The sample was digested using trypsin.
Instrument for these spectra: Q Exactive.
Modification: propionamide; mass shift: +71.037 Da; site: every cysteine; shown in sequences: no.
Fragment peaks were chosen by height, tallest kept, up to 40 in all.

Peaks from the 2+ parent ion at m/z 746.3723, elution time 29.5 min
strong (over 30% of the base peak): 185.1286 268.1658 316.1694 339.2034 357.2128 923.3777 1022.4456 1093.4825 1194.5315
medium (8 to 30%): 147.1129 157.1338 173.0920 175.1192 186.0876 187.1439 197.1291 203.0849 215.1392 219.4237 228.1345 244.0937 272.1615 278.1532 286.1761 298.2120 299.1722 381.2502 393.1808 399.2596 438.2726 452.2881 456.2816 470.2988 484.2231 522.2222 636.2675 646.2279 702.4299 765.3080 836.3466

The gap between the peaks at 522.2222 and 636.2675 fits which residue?
The residue mass of asparagine (N) is 114.0429, which matches the gap of 114.0453.

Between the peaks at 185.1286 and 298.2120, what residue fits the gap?
A gap of 113.0834 fits leucine or isoleucine (L/I), residue mass 113.0841.

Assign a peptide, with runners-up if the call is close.
1) LAITAVSAENEDMK (99%)

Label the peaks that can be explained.
147.1129 is y1, 278.1532 is y2, 393.1808 is y3, 522.2222 is y4, 636.2675 is y5, 765.3080 is y6, 836.3466 is y7, 923.3777 is y8, 1022.4456 is y9, 1093.4825 is y10, 1194.5315 is y11, 185.1286 is b2, 298.2120 is b3, 399.2596 is b4, 470.2988 is b5, 381.2502 is b4-18, 452.2881 is b5-18, 157.1338 is a2, 173.0920 is internal TA, 187.1439 is internal IT-28, 197.1291 is internal IT-18, 215.1392 is internal IT, 244.0937 is internal EN, 268.1658 is internal AIT-18, 272.1615 is internal TAV, 286.1761 is internal AIT, 357.2128 is internal AITA

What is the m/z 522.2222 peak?
For m/z 522.2222, the assignment is y4: the last 4 residues (EDMK), charge 1+.

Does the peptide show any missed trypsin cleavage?
No site was missed.

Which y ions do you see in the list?
y1, y2, y3, y4, y5, y6, y7, y8, y9, y10 and y11.

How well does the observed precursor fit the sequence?
The error is +0.9 ppm relative to the theoretical m/z of 746.3716.